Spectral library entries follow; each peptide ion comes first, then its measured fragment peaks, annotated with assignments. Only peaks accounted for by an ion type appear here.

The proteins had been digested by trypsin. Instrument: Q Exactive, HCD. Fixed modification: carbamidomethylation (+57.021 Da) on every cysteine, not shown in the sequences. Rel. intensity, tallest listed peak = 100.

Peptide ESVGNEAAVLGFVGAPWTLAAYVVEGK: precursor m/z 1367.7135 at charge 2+
204.135 ... 10 = y2
333.177 ... 13 = y3
432.246 ... 30 = y4
531.316 ... 22 = y5
598.246 ... 18 = b6-H2O
616.258 ... 12 = b6
669.281 ... 19 = b7-H2O
670.270 ... 13 = b7-NH3
687.296 ... 11 = b7
694.381 ... 23 = y6
740.320 ... 34 = b8-H2O
741.311 ... 27 = b8-NH3
758.331 ... 22 = b8
765.415 ... 23 = y7
836.453 ... 24 = y8
839.394 ... 34 = b9-H2O
857.400 ... 32 = b9
970.492 ... 26 = b10
1027.507 ... 13 = b11
1050.590 ... 13 = y10
1174.575 ... 16 = b12
1273.637 ... 11 = b13
1333.718 ... 100 = y12
1461.775 ... 92 = y14
1560.842 ... 40 = y15
1707.913 ... 22 = y16
1764.933 ... 83 = y17
1878.019 ... 59 = y18
1977.098 ... 20 = y19
How sure: 99%

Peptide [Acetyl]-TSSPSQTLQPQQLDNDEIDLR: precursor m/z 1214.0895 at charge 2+
175.119 ... 7 = y1
185.092 ... 1 = int(SP)
213.086 ... 1 = b2-H2O
288.203 ... 17 = y2
295.140 ... 7 = int(PSQ-H2O)
300.119 ... 4 = b3-H2O
313.151 ... 14 = int(PSQ)
318.130 ... 2 = b3
354.177 ... 2 = int(QPQ)
397.171 ... 3 = b4-H2O
400.181 ... 1 = int(SPSQ)
403.230 ... 9 = y3
414.198 ... 7 = int(PSQT)
415.185 ... 2 = b4
467.262 ... 1 = int(LQPQ)
471.256 ... 2 = int(QTLQ)
484.204 ... 1 = b5-H2O
502.215 ... 2 = b5
516.316 ... 3 = y4
527.282 ... 5 = int(PSQTL)
582.289 ... 1 = int(PQQLD)
612.261 ... 3 = b6-H2O
630.271 ... 2 = b6
645.357 ... 5 = y5
655.341 ... 20 = int(PSQTLQ)
713.310 ... 19 = b7-H2O
728.357 ... 2 = y12^2+
731.321 ... 14 = b7
742.373 ... 3 = y6-H2O
760.385 ... 3 = y6
826.394 ... 14 = b8-H2O
844.404 ... 3 = b8
874.426 ... 8 = y7
954.454 ... 4 = b9-H2O
972.458 ... 3 = b9
989.452 ... 10 = y8
1046.518 ... 1 = y18-H2O^2+
1047.015 ... 2 = y18-NH3^2+
1055.524 ... 6 = y18^2+
1099.032 ... 1 = y19^2+
1102.537 ... 8 = y9
1230.595 ... 5 = y10
1341.630 ... 1 = y11-NH3
1358.650 ... 2 = y11
1437.697 ... 2 = y12-H2O
1455.709 ... 100 = y12
1565.758 ... 3 = y13-H2O
1566.744 ... 11 = y13-NH3
1583.766 ... 13 = y13
1696.849 ... 8 = y14
1797.896 ... 6 = y15
How sure: 99%